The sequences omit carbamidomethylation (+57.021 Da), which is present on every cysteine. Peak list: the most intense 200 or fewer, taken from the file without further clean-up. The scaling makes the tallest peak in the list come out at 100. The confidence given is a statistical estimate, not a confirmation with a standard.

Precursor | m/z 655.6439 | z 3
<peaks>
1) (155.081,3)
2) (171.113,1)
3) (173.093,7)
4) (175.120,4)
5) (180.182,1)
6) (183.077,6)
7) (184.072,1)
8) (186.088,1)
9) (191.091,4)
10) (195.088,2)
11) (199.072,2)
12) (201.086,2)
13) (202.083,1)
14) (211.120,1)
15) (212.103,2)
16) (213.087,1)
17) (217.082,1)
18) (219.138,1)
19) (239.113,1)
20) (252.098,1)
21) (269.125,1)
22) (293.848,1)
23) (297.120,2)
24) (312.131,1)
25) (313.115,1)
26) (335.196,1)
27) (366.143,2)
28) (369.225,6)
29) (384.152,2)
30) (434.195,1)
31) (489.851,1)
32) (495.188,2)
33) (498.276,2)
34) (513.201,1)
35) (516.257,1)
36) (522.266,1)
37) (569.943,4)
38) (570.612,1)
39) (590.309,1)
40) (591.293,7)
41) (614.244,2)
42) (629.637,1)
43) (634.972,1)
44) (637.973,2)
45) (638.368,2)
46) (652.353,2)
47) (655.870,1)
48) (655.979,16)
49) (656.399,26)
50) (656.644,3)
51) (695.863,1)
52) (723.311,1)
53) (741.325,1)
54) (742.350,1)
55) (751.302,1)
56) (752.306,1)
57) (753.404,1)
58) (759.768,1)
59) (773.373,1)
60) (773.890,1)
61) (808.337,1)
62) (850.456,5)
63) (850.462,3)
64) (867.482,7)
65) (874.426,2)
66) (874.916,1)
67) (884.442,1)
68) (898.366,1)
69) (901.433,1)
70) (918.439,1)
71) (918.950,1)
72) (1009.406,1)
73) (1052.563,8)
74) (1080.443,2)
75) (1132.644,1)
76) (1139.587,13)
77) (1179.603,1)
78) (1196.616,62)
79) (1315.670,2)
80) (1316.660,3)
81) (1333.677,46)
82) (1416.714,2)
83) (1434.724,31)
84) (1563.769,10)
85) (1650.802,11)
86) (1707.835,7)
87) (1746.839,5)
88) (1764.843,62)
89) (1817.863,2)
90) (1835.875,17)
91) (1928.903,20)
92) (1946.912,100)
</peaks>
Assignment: EAGGSETHGSGGAPTGSRPPR - 99%
Mods: none
Monoisotopic mass: 1963.9096 Da
Error: +0.1 ppm
Intensity explained: 61%
Backbone bonds with an ion: 15 of 20
Protein's organism: Streptomyces rimosus
Peak identities: 173.093 (a2), 175.120 (y1), 183.077 (b2-H2O), 184.072 (internal GGS-H2O), 186.088 (internal AGG), 195.088 (internal HG), 199.072 (internal SE-H2O), 201.086 (b2), 202.083 (internal GGS), 211.120 (internal TH-CO), 217.082 (internal SE), 239.113 (internal TH), 297.120 (b4-H2O), 335.196 (y6^2), 369.225 (y3), 384.152 (b5-H2O), 498.276 (y10^2), 513.201 (b6-H2O), 569.943 (y18^3), 614.244 (b7-H2O), 652.353 (y6-NH3), 751.302 (b8-H2O), 753.404 (y7-NH3), 850.456 (y8-NH3), 867.482 (y8), 918.439 (y20^2), 1009.406 (b12-H2O), 1052.563 (y11), 1080.443 (b13-H2O), 1139.587 (y12), 1196.616 (y13), 1315.670 (y14-H2O), 1316.660 (y14-NH3), 1333.677 (y14), 1416.714 (y15-H2O), 1434.724 (y15), 1563.769 (y16), 1650.802 (y17), 1707.835 (y18), 1746.839 (y19-H2O), 1764.843 (y19), 1817.863 (y20-H2O), 1835.875 (y20)

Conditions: Derived from Streptomyces rimosus subsp. rimosus. Sample conditions: material: cells. Digestion enzyme: trypsin. Instrument used: Q Exactive HF. Processing: isotope clusters collapsed and converted to charge 1; other peaks left as measured.